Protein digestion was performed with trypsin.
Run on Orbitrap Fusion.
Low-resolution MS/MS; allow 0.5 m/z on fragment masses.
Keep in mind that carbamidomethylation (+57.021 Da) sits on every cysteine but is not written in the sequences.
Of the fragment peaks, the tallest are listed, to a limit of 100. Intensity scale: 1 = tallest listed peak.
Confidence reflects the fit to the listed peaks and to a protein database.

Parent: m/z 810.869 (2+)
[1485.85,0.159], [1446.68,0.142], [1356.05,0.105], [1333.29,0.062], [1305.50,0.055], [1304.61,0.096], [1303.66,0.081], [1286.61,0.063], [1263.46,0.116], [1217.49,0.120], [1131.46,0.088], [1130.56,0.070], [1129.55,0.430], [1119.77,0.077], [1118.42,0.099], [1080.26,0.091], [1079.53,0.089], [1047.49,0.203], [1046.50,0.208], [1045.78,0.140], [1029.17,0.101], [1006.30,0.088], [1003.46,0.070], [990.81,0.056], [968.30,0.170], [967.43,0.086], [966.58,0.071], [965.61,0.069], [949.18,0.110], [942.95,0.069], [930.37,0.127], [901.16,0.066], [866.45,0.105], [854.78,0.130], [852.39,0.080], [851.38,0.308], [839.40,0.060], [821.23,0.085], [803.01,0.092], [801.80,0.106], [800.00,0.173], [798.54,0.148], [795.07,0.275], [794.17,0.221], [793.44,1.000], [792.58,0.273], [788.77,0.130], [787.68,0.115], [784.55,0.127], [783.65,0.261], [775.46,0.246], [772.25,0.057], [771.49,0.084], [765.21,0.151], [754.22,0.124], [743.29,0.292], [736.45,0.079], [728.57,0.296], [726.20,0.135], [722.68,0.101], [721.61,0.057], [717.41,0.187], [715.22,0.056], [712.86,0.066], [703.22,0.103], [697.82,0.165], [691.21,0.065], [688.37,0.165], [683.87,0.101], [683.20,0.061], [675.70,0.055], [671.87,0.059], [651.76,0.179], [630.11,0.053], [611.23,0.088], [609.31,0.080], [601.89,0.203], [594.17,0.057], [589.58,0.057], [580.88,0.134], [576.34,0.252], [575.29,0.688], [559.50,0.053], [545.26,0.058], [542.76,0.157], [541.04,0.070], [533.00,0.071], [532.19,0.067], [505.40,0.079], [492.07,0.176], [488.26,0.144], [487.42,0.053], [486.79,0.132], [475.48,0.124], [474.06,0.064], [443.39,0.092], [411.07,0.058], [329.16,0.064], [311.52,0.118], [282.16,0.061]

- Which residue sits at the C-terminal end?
  That is arginine (R).

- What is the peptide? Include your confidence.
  {"AVM(ox)SSYDYISQGQR": "firm, 99%"}

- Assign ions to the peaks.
  575.29 y5+, 1129.55 y9+, 851.38 y7+, 576.34 y5+ isotope, 775.46 y13++, 1046.50 b9+, 492.07 b5+, 688.37 y6+, 488.26 y4+, 1446.68 b13+, 801.80 precursor-H2O++, 1303.66 y11+, 852.39 y7+ isotope, 966.58 y8+, 1130.56 y9+ isotope, 474.06 b5-H2O+, 1286.61 y11-NH3+

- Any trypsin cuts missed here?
  There are none.

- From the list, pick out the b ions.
  b5, b9 and b13.

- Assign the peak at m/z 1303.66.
  At m/z 1303.66 the ion is y11+, which denotes the last 11 residues (SSYDYISQGQR), charge 1+.